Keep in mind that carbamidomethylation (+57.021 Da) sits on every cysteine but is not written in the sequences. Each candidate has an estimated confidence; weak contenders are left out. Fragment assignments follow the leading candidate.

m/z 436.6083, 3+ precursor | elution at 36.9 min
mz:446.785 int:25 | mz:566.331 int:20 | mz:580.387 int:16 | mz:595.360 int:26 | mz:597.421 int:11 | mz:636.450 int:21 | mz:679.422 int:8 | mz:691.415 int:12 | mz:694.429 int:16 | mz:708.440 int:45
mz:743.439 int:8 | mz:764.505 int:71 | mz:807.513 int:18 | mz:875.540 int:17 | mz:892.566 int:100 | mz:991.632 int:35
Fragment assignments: 892.566: b8 | 764.505: b7 | 991.632: b9 | 446.785: b8^2 | 636.450: b6 | 566.331: int(PLQQV) | 875.540: b8-NH3
Candidates, best first:
- ALIKPLQQVLAN, probability 0.80

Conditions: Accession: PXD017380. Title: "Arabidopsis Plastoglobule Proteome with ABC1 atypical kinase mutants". The sample analysed here came from Arabidopsis thaliana. Experimental condition: strain: Col-0; time: 2.5 weeks growth; medium: soil, 16 hour photoperiod. The proteins underwent trypsin digestion. Data were collected on Q Exactive.